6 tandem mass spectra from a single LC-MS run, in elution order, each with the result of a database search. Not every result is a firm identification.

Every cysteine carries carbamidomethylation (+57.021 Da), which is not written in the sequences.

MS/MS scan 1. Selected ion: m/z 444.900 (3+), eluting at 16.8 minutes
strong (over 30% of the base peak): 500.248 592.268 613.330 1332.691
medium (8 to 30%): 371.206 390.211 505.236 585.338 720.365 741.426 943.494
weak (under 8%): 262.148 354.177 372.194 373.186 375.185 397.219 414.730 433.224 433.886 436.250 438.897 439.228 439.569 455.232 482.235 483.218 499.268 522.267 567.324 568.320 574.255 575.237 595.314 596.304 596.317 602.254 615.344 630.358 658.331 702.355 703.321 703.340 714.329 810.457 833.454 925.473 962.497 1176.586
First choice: ALWELKEMNAK
Est. probability: 90%
Calculated monoisotopic mass: 1331.6908 Da
Bonds covered: 4 of 10
Precursor neutral mass: 1331.678 Da
Ions assigned: b3 (371.21), precursor-H2O 3+ (438.90), precursor-NH3 3+ (439.23), b4-H2O (482.24), b4 (500.25), y5-H2O (574.26), y5-NH3 (575.24), a5 (585.34), y5 (592.27), b5-H2O (595.31), b5 (613.33), y6-H2O (702.36), y6-NH3 (703.34), y6 (720.37), b6 (741.43), y7 (833.45), y8 (962.50), precursor (1332.69)

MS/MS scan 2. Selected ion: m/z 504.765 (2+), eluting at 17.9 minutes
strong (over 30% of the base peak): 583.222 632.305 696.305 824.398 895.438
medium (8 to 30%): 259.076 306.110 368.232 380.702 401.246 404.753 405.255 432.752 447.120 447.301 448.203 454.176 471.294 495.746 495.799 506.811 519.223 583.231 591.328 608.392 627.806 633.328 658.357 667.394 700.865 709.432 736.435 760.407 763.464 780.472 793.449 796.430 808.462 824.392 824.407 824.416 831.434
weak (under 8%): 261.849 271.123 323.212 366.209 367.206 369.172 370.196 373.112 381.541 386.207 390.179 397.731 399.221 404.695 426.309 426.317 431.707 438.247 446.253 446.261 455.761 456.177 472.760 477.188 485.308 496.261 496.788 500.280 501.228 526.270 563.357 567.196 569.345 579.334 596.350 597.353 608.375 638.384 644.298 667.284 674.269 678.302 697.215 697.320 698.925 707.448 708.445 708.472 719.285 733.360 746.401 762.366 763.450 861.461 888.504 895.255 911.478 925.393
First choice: IAKLEM[+15.9949]CK
Est. probability: 99%
Calculated monoisotopic mass: 1007.5144 Da
Bonds covered: 6 of 7
Precursor neutral mass: 1007.515 Da
Ions assigned: y3-CH4SO (390.18), b4 (426.31), b7 2+ (431.71), y3 (454.18), y4-CH4SO (519.22), y4 (583.22), y5-CH4SO (632.31), b6-CH4SO (638.38), y5-H2O (678.30), y5 (696.31), y6 (824.40), y7-CH4SO (831.43), y7 (895.44)

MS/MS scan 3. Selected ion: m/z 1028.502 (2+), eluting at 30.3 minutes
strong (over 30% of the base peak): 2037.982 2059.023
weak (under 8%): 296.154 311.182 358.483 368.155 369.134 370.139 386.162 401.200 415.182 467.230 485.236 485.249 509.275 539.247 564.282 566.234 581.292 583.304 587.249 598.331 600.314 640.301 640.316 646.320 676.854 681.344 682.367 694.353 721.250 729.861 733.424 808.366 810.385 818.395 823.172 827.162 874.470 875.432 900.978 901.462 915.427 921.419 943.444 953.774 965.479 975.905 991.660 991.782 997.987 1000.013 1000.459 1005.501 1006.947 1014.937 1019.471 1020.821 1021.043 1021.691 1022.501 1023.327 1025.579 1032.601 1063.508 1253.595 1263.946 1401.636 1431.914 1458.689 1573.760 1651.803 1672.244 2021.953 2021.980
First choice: QQEVLGGYNKEEYITER
Est. probability: 90%
Calculated monoisotopic mass: 2054.9909 Da
Bonds covered: 7 of 16
Precursor neutral mass: 2054.989 Da
Ions assigned: b3-H2O (368.16), b3-NH3 (369.13), b3 (386.16), b4-H2O (467.23), b4 (485.24), b5-NH3 (581.29), y5 (681.34), b7-H2O (694.35), y12 2+ (729.86), y6 (810.39), b8 (875.43), y7-H2O (921.42), y12 (1458.69), b14 (1651.80)

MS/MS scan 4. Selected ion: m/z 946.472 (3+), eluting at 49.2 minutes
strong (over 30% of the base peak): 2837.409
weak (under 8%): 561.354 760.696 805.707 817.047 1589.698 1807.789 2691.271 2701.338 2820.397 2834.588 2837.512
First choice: HYEEFPTQKAQDDAFNLELSTLIK
Est. probability: 60%
Precursor neutral mass: 2836.394 Da
Ions assigned: y5 (561.35), b13 (1589.70), b15 (1807.79), b23 (2691.27), precursor (2837.41)

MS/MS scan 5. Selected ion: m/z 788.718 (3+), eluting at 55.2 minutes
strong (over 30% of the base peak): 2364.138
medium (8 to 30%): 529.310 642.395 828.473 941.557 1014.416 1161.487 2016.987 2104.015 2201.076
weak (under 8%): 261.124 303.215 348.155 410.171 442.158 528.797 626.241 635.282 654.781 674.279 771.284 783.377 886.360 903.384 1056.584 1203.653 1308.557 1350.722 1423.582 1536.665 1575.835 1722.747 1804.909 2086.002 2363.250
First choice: YPSPDNDPQFFDIWLPEKR
Est. probability: 99%
Calculated monoisotopic mass: 2363.1222 Da
Bonds covered: 15 of 18
Precursor neutral mass: 2363.132 Da
Ions assigned: b2 (261.12), y2 (303.22), b3 (348.16), internal-FFD (410.17), internal-PDND (442.16), y8 2+ (528.80), y4 (529.31), internal-PSPDND (626.24), internal-PQFFD (635.28), y5 (642.40), b6 (674.28), y6 (828.47), b8 (886.36), y7 (941.56), b9 (1014.42), y8 (1056.58), b10 (1161.49), y9 (1203.65), b11 (1308.56), y10 (1350.72), b12 (1423.58), b13 (1536.67), y12 (1575.84), b14 (1722.75), y14 (1804.91), y16 (2016.99), y17-H2O (2086.00), y17 (2104.02), y18 (2201.08), precursor (2364.14)

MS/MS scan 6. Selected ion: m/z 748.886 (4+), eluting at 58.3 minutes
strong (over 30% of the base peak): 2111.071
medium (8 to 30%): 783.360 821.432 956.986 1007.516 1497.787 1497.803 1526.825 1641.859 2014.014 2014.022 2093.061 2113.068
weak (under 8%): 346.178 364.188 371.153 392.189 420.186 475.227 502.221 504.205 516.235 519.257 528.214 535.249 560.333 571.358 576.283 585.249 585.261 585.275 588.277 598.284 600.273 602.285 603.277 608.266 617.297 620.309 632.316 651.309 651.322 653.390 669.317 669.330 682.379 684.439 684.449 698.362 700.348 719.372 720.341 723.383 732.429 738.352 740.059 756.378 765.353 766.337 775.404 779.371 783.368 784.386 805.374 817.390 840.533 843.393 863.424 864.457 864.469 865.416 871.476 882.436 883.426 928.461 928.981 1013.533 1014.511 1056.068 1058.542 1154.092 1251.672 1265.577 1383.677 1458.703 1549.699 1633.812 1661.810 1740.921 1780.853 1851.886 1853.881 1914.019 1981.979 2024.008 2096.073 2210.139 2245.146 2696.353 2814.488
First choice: YVTFSANVPTGDVDYLMVRPMGTFAIK
Est. probability: 99%
Calculated monoisotopic mass: 2991.4874 Da
Bonds covered: 13 of 26
Precursor neutral mass: 2991.515 Da
Ions assigned: b3-H2O (346.18), b3 (364.19), internal-FSAN (420.19), internal-PTGDVD (585.25), b5 (598.28), b6-H2O (651.31), b6 (669.33), y12 2+ (682.38), b7-H2O (765.35), b7-NH3 (766.34), y21 3+ (775.40), b7 (783.37), y14 2+ (821.43), y8 (864.47), b8-NH3 (865.42), b8 (882.44), y16 2+ (928.46), y17 2+ (956.99), y18 2+ (1007.52), y21-NH3 2+ (1154.09), y13 (1526.83), y14 (1641.86), y15 (1740.92), y18 (2014.01), y19-H2O (2093.06), y19 (2111.07), y20 (2210.14)

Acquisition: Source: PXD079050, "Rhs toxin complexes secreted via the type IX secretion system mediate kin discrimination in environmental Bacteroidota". Material from Chryseobacterium nematophagum was analysed. Sample conditions: material: culture supernatant (secreted proteins); genotype: wild type; time: overnight culture; extract: TCA precipitation. The proteins underwent trypsin digestion. Instrument = timsTOF HT.